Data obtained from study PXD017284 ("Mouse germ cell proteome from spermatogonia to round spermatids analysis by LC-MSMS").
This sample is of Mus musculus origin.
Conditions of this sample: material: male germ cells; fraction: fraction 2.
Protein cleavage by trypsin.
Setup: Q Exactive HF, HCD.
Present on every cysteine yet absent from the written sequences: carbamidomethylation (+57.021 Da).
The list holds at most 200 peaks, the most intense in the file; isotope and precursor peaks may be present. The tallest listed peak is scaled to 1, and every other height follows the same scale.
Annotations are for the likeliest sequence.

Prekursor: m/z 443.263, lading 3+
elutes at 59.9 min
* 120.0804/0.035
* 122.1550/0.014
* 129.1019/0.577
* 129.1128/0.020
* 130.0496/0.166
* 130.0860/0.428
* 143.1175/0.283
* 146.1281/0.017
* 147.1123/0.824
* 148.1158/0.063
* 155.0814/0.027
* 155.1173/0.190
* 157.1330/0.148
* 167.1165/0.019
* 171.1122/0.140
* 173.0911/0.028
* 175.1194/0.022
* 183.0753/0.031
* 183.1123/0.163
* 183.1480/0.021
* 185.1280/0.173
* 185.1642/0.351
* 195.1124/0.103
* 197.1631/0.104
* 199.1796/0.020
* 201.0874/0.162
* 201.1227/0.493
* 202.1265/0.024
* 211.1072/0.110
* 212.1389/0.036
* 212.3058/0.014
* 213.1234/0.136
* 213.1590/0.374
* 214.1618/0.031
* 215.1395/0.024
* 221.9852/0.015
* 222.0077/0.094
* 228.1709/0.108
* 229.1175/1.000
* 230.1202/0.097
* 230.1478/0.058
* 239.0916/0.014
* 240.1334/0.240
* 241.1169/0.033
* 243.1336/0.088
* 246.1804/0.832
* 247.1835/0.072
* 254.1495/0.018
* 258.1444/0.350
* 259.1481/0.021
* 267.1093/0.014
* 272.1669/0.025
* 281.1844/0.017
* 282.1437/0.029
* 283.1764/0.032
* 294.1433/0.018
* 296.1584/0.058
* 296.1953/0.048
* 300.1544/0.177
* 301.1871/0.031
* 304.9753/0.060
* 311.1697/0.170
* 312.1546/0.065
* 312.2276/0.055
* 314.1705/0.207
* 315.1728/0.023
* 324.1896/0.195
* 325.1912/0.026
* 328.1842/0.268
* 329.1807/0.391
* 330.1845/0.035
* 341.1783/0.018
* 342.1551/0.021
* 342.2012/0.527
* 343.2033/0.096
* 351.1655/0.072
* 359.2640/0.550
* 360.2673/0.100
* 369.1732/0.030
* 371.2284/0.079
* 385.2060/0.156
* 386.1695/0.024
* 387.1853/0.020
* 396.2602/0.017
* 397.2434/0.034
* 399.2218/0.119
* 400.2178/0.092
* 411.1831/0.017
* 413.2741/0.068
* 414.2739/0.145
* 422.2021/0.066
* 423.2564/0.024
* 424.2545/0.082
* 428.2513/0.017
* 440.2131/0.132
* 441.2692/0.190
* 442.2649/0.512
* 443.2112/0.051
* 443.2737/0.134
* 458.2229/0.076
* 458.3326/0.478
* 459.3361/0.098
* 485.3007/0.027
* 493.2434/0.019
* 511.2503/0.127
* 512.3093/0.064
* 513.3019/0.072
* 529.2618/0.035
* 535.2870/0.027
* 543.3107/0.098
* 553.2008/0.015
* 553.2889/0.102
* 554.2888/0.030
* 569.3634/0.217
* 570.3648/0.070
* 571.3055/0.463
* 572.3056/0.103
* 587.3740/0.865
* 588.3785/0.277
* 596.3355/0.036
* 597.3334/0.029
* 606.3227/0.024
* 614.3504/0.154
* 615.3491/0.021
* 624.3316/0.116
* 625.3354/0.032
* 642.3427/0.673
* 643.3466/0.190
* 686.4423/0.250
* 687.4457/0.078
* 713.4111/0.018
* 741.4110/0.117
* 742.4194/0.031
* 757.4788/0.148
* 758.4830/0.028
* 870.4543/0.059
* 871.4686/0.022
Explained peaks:
129.10: y1-H2O
130.09: y1-NH3
143.12: int(AV-CO)
147.11: y1
148.12: y1 isotope
157.13: int(AL-CO)
171.11: int(AV)
173.09: int(EA-CO)
183.08: int(EA-H2O)
185.13: int(AL)
185.16: int(VL-CO)
201.09: int(EA)
201.12: int(VE-CO)
202.13: int(VE-CO) isotope
211.11: int(VE-H2O)
213.12: b4-NH3^2+
213.16: int(VL)
214.16: int(VL) isotope
215.14: int(LE-CO)
228.17: y2-H2O
229.12: int(VE)
230.12: int(VE) isotope
230.15: a2
240.13: b2-H2O
241.12: b2-NH3
243.13: int(LE)
246.18: y2
247.18: y2 isotope
258.14: b2
259.15: b2 isotope
282.14: int(EAV-H2O)
296.16: int(EAL-H2O)
300.15: int(EAV)
301.19: a3
311.17: b3-H2O
312.15: b3-NH3
312.23: int(VLV)
314.17: int(EAL)
315.17: int(EAL) isotope
324.19: int(EVL-H2O)
325.19: int(EVL-H2O) isotope
328.18: int(VEV)
329.18: b3
330.18: b3 isotope
342.20: int(EVL)
343.20: int(EVL) isotope
359.26: y3
360.27: y3 isotope
385.21: int(ALEA)
399.22: int(AVEV)
424.25: b4-H2O
441.27: int(VEVL)
443.21: int(EALE)
458.33: y4
459.34: y4 isotope
543.31: a5
569.36: y5-H2O
570.36: y5-H2O isotope
571.31: b5
572.31: b5 isotope
587.37: y5
588.38: y5 isotope
614.35: a6
615.35: a6 isotope
624.33: b6-H2O
625.34: b6-H2O isotope
642.34: b6
643.35: b6 isotope
686.44: y6
687.45: y6 isotope
741.41: b7
742.42: b7 isotope
757.48: y7
758.48: y7 isotope
870.45: b8
Peptide call: KEALEAVEVLVK (0.99)
Modifications: none
Formula: C60H106N14O19
Intensity explained: 81%
Stretches of unproven order: K1-E2, L4-E5